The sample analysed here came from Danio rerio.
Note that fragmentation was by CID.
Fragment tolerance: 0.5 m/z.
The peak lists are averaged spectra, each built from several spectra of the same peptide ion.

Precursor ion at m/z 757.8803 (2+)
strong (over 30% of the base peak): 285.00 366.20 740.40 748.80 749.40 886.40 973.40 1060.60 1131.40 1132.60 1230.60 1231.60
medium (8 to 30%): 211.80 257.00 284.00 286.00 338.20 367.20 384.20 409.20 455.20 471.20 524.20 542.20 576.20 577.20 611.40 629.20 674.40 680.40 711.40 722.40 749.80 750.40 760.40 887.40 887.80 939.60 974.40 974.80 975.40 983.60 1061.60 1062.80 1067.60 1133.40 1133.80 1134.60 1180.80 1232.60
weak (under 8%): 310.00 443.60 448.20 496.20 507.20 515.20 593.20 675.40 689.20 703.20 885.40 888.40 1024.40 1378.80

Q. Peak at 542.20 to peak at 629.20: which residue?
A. The peaks are 87.00 apart, matching serine (S) with residue mass 87.03.

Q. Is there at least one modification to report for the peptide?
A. Reportable modification: yes; carbamidomethylation on C12.

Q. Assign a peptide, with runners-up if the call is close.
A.
1. HFVASSPNVQLC[+57.0215]R: secure

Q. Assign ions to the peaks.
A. 257.00 is a2, 285.00 is b2, 366.20 is b3-H2O, 367.20 is b3-H2O+i, 384.20 is b3, 443.60 is y7^2, 448.20 is y3, 455.20 is b4, 524.20 is b5-H2O, 542.20 is b5, 576.20 is y4, 629.20 is b6, 680.40 is y12-H2O^2, 689.20 is y12^2, 748.80 is precursor-H2O^2, 886.40 is y7, 887.40 is y7+i, 973.40 is y8, 974.40 is y8+i, 1060.60 is y9, 1061.60 is y9+i, 1067.60 is b10, 1131.40 is y10, 1132.60 is y10+i, 1230.60 is y11, 1231.60 is y11+i

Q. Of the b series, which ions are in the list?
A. b2, b3, b4, b5, b6 and b10.